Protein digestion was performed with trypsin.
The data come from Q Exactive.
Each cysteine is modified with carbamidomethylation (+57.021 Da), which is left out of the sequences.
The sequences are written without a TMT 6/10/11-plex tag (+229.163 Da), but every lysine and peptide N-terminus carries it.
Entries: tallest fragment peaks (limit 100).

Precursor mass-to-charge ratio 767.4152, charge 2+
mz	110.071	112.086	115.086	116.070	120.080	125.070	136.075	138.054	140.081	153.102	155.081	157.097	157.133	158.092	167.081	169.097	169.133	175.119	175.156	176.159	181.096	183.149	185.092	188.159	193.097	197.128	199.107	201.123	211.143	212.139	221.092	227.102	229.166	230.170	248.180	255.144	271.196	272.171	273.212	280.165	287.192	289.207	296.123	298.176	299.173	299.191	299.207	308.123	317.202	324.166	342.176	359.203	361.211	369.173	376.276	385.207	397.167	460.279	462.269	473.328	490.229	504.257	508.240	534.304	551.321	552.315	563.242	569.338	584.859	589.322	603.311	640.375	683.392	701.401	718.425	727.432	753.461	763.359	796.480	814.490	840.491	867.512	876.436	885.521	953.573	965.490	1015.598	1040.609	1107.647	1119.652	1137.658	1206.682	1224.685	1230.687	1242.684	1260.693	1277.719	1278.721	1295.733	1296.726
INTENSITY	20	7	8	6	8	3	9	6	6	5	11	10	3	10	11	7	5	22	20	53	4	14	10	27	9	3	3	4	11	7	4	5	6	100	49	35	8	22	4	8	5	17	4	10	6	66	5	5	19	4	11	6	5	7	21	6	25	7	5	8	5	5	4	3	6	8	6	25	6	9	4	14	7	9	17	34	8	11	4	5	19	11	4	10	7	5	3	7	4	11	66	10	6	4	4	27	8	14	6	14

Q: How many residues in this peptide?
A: Peptide length = 12 residues.

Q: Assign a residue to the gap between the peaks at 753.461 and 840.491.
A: That is a gap of 87.030, so it matches serine (S) (residue mass 87.032).

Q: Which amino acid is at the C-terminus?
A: R, that is, arginine.

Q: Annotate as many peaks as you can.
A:
  230.170 cleaved tag
  1137.658 y11
  255.144 y2-NH3
  569.338 y5
  397.167 b1
  175.119 y1
  272.171 y2
  840.491 y8
  718.425 precursor-H3PO4²⁺
  640.375 y6
  342.176 y3-NH3
  763.359 b5-H2O
  867.512 b7-H3PO4
  1119.652 y11-H2O
  298.176 internal-PSL
  158.092 y1-NH3
  552.315 y5-NH3
  280.165 internal-PSL-H2O
  753.461 y7
  1040.609 y10
  369.173 a1
  683.392 b5-H3PO4
  953.573 y9
  112.086 imm. R-NH3
  563.242 b3-H2O
  359.203 y3
  385.207 internal-PSLS
  965.490 b7
  796.480 b6-H3PO4
  876.436 b6-H2O

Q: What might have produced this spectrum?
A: S[Phospho]PSLSLAPLSPR - high, 99%